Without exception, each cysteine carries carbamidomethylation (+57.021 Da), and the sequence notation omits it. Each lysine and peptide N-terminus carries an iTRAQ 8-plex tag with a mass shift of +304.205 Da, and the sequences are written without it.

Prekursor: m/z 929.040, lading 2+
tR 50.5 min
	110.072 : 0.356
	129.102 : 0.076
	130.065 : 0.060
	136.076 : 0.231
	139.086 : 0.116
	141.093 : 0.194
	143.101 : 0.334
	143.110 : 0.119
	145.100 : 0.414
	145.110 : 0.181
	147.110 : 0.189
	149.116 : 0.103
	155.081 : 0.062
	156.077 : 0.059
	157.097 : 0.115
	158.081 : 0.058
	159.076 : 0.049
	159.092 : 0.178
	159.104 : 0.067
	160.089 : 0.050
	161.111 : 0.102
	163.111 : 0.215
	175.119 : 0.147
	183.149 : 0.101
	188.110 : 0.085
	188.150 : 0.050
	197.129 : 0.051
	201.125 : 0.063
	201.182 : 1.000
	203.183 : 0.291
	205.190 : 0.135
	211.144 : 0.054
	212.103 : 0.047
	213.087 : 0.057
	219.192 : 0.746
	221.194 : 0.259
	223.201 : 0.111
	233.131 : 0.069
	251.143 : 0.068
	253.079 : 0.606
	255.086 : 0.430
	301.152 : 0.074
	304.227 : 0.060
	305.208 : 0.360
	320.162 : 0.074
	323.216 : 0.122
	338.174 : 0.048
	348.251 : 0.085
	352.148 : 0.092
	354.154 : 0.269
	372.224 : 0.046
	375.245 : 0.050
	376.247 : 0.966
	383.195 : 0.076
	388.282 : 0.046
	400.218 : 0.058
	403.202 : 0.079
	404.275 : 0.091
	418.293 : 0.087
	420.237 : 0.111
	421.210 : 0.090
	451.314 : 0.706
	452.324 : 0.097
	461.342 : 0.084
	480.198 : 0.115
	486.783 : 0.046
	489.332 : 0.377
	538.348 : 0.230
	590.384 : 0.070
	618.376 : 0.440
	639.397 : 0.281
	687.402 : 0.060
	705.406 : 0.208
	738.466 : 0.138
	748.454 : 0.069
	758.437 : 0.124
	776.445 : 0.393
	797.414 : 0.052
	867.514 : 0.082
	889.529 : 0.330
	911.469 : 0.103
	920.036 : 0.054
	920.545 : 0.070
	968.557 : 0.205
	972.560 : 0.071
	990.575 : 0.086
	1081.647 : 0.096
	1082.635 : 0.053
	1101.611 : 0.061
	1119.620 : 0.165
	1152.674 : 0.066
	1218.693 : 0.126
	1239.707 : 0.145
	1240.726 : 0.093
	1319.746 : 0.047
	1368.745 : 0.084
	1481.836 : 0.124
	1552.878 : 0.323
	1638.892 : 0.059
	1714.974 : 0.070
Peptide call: ALESAITEVTSK
Confidence in the match: 99%
Matched intensity: 36% | Backbone bonds with an ion: 11 of 11 | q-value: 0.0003 | Residues the ladder does not order: none
Annotated peaks: {"376.25": "b1", "451.31": "y1", "618.38": "b3", "776.45": "b5", "489.33": "b2", "889.53": "b6", "639.40": "y3", "538.35": "y2", "705.41": "b4", "968.56": "y6", "1119.62": "b8", "1239.71": "y9", "738.47": "y4", "1218.69": "b9", "758.44": "b5-H2O", "1481.84": "y11", "1081.65": "y7", "990.58": "b7", "348.25": "a1", "1368.75": "y10", "461.34": "a2", "867.51": "y5", "972.56": "b7-H2O", "920.55": "precursor-H2O^2 isotope", "590.38": "a3", "748.45": "a5", "1152.67": "y8", "1101.61": "b8-H2O", "687.40": "b4-H2O", "920.04": "precursor-H2O^2", "1319.75": "b10"}

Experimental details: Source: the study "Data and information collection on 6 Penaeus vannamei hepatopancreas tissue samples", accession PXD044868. Organism: Penaeus vannamei. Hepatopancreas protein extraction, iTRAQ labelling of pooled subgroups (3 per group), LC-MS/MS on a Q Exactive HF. Sample conditions: material: hepatopancreas; treatment: white spot syndrome virus infection; time: 12 h post infection. Digestion: trypsin. Mass spectrometer used: Q Exactive HF.